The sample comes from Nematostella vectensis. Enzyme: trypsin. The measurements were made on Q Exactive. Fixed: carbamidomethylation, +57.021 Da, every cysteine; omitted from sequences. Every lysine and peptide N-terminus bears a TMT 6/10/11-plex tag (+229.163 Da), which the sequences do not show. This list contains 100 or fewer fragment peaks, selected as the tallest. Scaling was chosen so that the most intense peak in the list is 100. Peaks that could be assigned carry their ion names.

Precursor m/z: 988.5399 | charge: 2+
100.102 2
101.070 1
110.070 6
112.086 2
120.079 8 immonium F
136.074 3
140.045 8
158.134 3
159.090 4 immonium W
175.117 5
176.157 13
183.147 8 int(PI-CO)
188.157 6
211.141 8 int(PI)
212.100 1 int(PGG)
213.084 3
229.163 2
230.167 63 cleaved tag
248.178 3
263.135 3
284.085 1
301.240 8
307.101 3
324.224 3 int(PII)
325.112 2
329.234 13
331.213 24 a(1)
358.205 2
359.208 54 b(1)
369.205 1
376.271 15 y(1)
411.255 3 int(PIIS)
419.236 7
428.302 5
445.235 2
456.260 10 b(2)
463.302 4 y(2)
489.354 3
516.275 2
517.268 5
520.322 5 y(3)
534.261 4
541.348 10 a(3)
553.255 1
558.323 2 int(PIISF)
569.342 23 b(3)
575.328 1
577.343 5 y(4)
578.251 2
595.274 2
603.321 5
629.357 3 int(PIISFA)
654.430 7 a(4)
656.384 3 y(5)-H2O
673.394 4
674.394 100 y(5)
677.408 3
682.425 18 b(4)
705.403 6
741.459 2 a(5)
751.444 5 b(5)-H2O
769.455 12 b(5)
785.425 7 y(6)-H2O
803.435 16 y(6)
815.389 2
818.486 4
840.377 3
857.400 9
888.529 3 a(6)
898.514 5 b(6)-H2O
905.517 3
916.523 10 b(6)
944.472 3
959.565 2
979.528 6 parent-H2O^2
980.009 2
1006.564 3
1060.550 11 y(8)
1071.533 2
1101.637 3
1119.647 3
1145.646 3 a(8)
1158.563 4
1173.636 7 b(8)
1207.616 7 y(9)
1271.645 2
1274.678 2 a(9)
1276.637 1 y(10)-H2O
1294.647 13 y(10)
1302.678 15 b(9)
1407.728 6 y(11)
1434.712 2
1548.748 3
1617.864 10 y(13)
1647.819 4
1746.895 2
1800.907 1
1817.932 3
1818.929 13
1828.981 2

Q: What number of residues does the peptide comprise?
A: 14 residues long.

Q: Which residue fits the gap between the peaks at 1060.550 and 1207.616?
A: The peaks are 147.066 apart, matching phenylalanine (F) with residue mass 147.068.

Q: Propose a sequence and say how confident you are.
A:
1. EPIISFAWEPGGSK (99%)

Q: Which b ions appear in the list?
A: b1, b2, b3, b4, b5, b6, b8 and b9.

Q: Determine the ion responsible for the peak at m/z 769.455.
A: That's b(5) at m/z 769.455, in other words the first 5 residues (EPIIS), charge 1+.